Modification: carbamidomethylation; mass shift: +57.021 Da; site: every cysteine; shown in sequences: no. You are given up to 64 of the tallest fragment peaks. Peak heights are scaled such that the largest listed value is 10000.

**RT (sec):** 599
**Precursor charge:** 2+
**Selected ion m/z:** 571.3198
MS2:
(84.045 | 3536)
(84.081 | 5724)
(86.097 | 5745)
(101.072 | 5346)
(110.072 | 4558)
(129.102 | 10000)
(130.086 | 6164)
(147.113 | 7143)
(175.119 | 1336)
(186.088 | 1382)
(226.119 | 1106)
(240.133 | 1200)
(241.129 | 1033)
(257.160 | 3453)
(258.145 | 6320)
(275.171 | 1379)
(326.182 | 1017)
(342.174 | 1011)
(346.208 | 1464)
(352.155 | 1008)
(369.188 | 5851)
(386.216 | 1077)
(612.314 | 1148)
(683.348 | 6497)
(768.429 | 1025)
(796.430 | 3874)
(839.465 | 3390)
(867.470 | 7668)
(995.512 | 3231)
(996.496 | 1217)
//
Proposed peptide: TRQPEALAQK
Reliability: 99%
Error: -0.1 ppm
Bond coverage: 6 of 9
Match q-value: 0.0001
Protein match: 4-alpha-glucanotransferase (malQ, Q1CYD7)
Organism: Myxococcus xanthus
Observed mass: 1140.625 Da
Residues the ladder does not order: T1-Q3, P4-E5
Ions assigned:
84.045: immonium E-18
84.081: immonium K-17
86.097: immonium L/I
101.072: immonium Q
129.102: y1-18
130.086: y1-17
147.113: y1
226.119: int(QP)
241.129: b2-17
257.160: y5-17^2+
258.145: y2-17
275.171: y2
342.174: b6^2+
346.208: y3
369.188: b3-17
386.216: b3
612.314: b5
683.348: b6
796.430: b7
867.470: b8
995.512: b9

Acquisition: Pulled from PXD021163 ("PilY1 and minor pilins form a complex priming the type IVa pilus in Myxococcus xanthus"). The sample was prepared from Myxococcus xanthus DK 1622. Cleaved with trypsin. Tandem mass spectra were obtained on Q Exactive.